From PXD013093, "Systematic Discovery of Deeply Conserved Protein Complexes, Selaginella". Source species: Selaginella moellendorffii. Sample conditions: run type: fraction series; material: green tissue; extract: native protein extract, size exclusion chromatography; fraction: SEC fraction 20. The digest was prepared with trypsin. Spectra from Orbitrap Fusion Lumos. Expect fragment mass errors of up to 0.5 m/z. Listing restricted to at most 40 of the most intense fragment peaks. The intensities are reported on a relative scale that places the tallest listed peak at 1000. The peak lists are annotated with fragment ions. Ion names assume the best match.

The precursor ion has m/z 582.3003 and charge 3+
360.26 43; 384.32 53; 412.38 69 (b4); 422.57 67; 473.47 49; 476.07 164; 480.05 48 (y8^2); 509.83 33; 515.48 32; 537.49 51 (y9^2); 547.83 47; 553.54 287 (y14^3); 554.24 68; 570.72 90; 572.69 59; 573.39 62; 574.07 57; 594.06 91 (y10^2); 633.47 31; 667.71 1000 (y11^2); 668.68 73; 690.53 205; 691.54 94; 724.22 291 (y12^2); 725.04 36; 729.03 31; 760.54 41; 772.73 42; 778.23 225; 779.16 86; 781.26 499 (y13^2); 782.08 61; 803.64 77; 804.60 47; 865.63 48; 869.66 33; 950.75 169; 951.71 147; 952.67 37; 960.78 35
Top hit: SPNIFIDDSQDLRPK 99%
Mods: none | Formula: C76H121N21O26 | Error: -0.1 ppm | Intensity explained: 50% | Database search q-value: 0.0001 | Neutral mass: 1743.879 Da